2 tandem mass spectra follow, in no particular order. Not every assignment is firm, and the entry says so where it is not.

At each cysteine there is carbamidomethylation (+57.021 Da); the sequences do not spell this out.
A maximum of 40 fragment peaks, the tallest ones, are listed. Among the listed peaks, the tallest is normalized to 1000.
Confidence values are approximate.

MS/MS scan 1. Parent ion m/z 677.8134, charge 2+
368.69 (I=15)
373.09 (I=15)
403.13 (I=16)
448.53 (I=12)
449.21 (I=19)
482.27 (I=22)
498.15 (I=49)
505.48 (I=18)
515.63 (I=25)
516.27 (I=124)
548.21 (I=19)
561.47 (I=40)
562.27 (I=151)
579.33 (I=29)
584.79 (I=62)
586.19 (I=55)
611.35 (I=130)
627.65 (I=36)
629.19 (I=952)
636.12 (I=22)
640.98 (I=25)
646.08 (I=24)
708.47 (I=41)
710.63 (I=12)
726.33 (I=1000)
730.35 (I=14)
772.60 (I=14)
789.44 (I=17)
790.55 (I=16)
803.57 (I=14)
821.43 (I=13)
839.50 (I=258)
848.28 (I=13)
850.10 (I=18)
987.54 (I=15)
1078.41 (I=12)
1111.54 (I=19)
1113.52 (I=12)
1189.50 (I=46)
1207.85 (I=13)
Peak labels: b5+ 516.27 | b6-H2O+ or y5-H2O+ 611.35 | y5+ 629.19 | y6+ 726.33 | y7+ 839.50 | b11+ 1189.50
What it could be:
- ESGLEIPNM(ox)TTF, likely, 70%
- ESGLEIP(ox)NMTTF, unlikely, 25%

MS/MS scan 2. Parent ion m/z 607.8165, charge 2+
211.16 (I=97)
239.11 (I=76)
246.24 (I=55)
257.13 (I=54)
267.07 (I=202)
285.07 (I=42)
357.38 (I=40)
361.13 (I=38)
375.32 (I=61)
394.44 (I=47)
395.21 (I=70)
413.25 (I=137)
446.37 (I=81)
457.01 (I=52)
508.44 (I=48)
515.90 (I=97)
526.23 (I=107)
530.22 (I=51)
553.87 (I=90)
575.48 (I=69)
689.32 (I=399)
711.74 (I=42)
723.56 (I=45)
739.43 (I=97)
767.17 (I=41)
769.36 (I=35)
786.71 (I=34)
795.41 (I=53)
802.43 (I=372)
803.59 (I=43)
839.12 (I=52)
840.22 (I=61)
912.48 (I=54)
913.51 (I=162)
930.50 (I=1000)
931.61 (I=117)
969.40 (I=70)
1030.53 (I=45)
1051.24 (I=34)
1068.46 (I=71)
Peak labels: y2+ 246.24 | a2+ 257.13 | b2-H2O+ 267.07 | b2+ 285.07 | y3+ 375.32 | b3-H2O+ 395.21 | b3+ 413.25 | y4+ 446.37 | b4-H2O+ 508.44 | b4+ 526.23 | y9++ 530.22 | y5+ 575.48 | y6+ 689.32 | b6+ 769.36 | y7+ 802.43 | y7+ isotope 803.59 | b7+ 840.22 | y8-H2O+ 912.48 | y8-NH3+ 913.51 | y8+ 930.50 | y8+ isotope 931.61 | b8+ 969.40 | b9+ 1068.46
What it could be:
- (ac)-LEQLNEAEVK, likely, 65%

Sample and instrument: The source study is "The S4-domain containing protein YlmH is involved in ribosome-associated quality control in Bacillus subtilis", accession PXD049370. The biological material was derived from Bacillus subtilis subsp. subtilis str. 168. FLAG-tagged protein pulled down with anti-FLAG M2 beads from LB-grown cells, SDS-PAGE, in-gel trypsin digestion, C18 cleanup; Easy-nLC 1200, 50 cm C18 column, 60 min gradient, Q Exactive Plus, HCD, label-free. The proteins were cleaved with trypsin. The instrument in this experiment was Q Exactive Plus. MS2 resolution: low (0.5 m/z tolerance).